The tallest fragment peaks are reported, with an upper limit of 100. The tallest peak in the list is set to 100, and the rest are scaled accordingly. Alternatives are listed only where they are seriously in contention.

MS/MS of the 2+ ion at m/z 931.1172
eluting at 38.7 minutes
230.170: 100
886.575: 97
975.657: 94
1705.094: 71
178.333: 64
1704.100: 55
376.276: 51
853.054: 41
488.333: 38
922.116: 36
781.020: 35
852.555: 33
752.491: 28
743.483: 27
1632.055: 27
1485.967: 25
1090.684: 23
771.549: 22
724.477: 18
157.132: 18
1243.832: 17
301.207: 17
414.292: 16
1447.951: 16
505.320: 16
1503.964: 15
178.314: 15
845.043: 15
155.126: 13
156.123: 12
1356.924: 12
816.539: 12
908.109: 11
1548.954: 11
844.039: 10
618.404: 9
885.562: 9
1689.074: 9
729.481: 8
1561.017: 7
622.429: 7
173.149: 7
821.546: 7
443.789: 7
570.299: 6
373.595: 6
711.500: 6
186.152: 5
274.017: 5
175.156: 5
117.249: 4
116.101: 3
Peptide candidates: {"[TMT6plex]-ALK[TMT6plex]DK[TMT6plex]IEK[TMT6plex]": "65%", "[TMT6plex]-AIK[TMT6plex]DK[TMT6plex]IEK[TMT6plex]": "35%"}
Annotation (first sequence):
mz,ion
230.17,tag ion
301.21,b1
376.28,y1
414.29,b2
443.79,b4++
488.33,y4++
505.32,y2
618.40,y3
622.43,b5++
724.48,y6++
743.48,b7++
771.55,b3
781.02,y7++
886.58,b4
922.12,precursor-H2O++
975.66,y4
1090.68,y5
1243.83,b5
1356.92,b6
1447.95,y6
1485.97,b7
1561.02,y7

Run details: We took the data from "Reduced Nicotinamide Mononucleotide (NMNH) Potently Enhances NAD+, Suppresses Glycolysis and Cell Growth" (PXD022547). Species of origin: Homo sapiens. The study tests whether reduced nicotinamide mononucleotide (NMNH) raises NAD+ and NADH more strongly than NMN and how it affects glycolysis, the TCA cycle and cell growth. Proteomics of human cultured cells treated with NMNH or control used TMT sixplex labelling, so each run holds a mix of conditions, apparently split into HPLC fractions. Cleavage enzyme: trypsin. Fragmentation was carried out by HCD, with Orbitrap Fusion Lumos as the instrument.